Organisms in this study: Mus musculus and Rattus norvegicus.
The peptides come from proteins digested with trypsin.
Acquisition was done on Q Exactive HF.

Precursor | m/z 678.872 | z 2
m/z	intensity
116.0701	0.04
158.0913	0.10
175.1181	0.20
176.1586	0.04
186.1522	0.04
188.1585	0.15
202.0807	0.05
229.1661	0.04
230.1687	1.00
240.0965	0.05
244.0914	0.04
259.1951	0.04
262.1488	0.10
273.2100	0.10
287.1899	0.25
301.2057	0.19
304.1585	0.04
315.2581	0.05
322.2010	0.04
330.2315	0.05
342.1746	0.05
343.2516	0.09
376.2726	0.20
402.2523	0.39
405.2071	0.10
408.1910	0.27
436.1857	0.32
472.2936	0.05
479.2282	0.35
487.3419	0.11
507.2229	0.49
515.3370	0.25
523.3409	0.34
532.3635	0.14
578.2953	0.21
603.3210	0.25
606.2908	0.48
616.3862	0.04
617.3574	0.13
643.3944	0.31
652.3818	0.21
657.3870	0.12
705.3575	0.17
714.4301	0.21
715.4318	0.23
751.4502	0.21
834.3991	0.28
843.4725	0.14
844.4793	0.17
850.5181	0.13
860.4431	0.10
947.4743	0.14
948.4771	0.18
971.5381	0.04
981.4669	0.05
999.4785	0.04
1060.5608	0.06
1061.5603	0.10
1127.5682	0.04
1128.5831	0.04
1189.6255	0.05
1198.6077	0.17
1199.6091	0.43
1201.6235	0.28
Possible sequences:
1. (tmt)-GC(mmts)AVVEFK(tmt), confident
Modifications: a TMT 6/10/11-plex tag on the N-terminus, methylthio (MMTS) blocking on C2 and a TMT 6/10/11-plex tag on K8; Chemical formula: C55[13C]8H103N11[15N]2O15S2; Intensity explained: 46%; Backbone bonds with an ion: 7 of 7; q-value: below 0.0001; Observed mass: 1355.729 Da
Interpreted peaks:
376.2726 → y1
523.3409 → y2
652.3818 → y3
751.4502 → y4
850.5181 → y5
287.1899 → b1
436.1857 → b2
507.2229 → b3
606.2908 → b4
705.3575 → b5
834.3991 → b6
981.4669 → b7
259.1951 → a1
408.1910 → a2
479.2282 → a3
578.2953 → a4
230.1687 → whole tag
Probable co-eluting peptide: (tmt)-ATLQAEQLSNELVTER (3+, m/z 677.70): y1 175.1181, y2 304.1585, b2 402.2523, y3 405.2071, b3 515.3370, y5 617.3574, b4 643.3944, b5 714.4301, b6 843.4725, y7 860.4431, y8 947.4743, y9 1060.5608